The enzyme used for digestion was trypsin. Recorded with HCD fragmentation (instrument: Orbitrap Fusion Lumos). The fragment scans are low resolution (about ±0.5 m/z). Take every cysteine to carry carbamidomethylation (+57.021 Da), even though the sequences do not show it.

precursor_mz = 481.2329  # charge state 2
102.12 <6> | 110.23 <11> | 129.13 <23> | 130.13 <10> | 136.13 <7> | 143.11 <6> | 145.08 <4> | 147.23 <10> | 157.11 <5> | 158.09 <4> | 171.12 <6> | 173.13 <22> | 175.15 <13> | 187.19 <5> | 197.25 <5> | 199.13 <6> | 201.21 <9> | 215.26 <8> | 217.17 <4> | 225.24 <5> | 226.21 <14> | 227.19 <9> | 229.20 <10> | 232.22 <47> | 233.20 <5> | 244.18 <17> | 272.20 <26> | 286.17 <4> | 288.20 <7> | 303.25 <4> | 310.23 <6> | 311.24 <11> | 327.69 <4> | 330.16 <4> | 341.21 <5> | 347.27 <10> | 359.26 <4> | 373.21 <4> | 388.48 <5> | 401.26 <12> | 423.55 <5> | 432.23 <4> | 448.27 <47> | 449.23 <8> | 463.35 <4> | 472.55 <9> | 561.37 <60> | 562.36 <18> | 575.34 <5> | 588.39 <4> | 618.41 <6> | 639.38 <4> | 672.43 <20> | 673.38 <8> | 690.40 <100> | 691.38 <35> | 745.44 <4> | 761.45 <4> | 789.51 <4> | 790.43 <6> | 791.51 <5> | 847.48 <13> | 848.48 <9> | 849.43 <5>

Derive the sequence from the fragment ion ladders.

The neutral mass calculated from the precursor m/z 481.2329 and charge 2+ is 960.451 Da.

Take water plus a proton (19.018) as the start and read the y series from the C-terminus:
y1 175.15: +156.13 = R
y2 232.22: +57.07 = G
y3 347.27: +115.05 = D
y4 448.27: +101.00 = T
y5 561.37: +113.10 = L/I
y6 690.40: +129.03 = E
y7 789.51: +99.11 = V
The gap from the last y ion to the whole peptide (MH+) is 171.95, which corresponds to possibly A + T, or D + G (order not shown)

Stepping through the b ions from the N-terminus, beginning from a proton (1.007):
b2 173.13: +172.12 = possibly A + T, or D + G (order not shown)
b3 272.20: +99.07 = V
b4 401.26: +129.06 = E

That gives [gap 172.12]VELTDGR; these steps do not settle the rest. Mass does not tell L from I, so L stands for either.

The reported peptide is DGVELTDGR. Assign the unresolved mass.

DG accounts for the 172.12 gap (calc. 172.048).
Total: 960.451 Da calculated, 960.451 Da from the precursor.

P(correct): 99%
Interpreted peaks:
145.08,a_2
157.11,y_1-H2O
173.13,b_2
175.15,y_1
215.26,y_2-NH3
232.22,y_2
244.18,a_3
272.20,b_3
330.16,y_3-NH3
347.27,y_3
373.21,a_4
401.26,b_4
448.27,y_4
449.23,y_4 13C
472.55,parent-H2O++
561.37,y_5
562.36,y_5 13C
672.43,y_6-H2O
690.40,y_6
691.38,y_6 13C
789.51,y_7